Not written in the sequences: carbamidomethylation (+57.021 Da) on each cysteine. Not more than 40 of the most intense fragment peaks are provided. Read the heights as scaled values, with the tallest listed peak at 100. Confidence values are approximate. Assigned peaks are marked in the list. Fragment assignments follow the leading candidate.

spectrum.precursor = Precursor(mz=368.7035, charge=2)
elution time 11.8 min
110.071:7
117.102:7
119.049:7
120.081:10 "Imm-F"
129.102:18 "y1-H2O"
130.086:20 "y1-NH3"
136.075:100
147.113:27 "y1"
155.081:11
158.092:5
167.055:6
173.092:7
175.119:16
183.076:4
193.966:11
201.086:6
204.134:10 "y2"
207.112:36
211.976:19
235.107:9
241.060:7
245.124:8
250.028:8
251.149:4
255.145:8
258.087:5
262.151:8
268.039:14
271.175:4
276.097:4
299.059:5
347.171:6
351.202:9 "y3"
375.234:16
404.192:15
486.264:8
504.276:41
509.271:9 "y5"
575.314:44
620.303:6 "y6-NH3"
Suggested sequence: VQSAFGK
Estimated probability: 95%
PTMs: none
Chemical formula: C33H53N9O10
Precursor mass error: +1.2 ppm
Intensity explained: 19%
Cleavages seen: 4 of 6
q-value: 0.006

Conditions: Digestion was done with trypsin. Instrument used: Q Exactive. Fragmentation used: HCD.